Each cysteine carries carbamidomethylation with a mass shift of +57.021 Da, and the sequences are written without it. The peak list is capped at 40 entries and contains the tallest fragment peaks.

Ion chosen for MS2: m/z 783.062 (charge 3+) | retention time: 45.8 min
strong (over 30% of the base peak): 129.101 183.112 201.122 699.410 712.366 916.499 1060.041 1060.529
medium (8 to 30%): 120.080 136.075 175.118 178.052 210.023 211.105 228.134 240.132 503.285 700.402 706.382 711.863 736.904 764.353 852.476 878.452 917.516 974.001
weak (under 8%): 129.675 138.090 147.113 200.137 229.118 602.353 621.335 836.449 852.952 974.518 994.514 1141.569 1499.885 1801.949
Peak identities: 175.118 y1+ | 503.285 y4+ | 602.353 y5+ | 699.410 y6+ | 852.476 y14++ | 916.499 y16++ | 974.001 y17++ | 1060.041 y19++ | 229.118 b2+ | 211.105 b2-H2O+ | 201.122 a2+ | 200.137 internal VQ-CO | 228.134 internal VQ | 136.075 Y immonium
Suggested sequence: EVGDDGAESIRLDYKPVVQTR
Conf.: very likely
Theoretical neutral mass: 2346.1816 Da
Matched intensity: 43%
Protein match: Succinate dehydrogenase flavoprotein subunit (dhsA, Q9KZ90)
Position in protein: 556-576
Species: Streptomyces coelicolor
Observed mass: 2346.164 Da
Residues whose order the peaks leave open: E1-V2, G3-D4, G6-A7, E8-K15, V18-T20

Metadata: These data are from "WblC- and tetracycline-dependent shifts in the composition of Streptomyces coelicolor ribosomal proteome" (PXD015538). Derived from Streptomyces coelicolor A3(2). Sample details: strain: A3(2); material: 70S ribosome fraction; genotype: wblC deletion mutant; treatment: tetracycline; dose: 0.25 µg/ml; time: 2 h. Digestion was done with trypsin. The fragmentation method was HCD, and the measurements were made on Q Exactive.